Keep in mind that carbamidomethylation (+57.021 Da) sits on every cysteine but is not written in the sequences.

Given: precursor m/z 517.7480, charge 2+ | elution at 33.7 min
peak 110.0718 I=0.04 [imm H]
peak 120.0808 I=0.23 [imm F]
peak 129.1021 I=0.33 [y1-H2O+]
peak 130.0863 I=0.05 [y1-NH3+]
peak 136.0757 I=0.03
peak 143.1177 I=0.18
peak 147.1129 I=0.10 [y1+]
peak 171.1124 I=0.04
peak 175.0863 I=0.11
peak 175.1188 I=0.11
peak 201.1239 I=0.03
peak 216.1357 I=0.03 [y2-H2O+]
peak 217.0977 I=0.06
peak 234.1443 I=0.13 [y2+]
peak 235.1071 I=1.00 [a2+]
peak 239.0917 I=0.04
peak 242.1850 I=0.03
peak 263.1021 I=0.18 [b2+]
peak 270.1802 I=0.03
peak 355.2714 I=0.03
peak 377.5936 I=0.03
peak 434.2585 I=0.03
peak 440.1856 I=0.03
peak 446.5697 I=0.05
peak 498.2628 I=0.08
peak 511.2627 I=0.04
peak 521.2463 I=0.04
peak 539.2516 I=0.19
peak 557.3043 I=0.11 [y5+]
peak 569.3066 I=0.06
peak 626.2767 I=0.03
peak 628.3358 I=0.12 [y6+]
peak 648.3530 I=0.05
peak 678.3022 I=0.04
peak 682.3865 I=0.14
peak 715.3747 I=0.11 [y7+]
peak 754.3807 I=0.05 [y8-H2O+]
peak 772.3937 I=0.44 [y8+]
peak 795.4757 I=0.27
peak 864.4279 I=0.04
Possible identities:
1. DFGSASHVSK (confidence 0.99)
Mods: none
Elemental formula: C44H67N13O16
Error: -1.4 ppm
Backbone bonds with an ion: 6 of 9
Observed mass: 1033.481 Da
Residues the ladder does not order: D1-F2, S6-V8

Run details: The sample comes from Homo sapiens. The peptide ions were fragmented by HCD.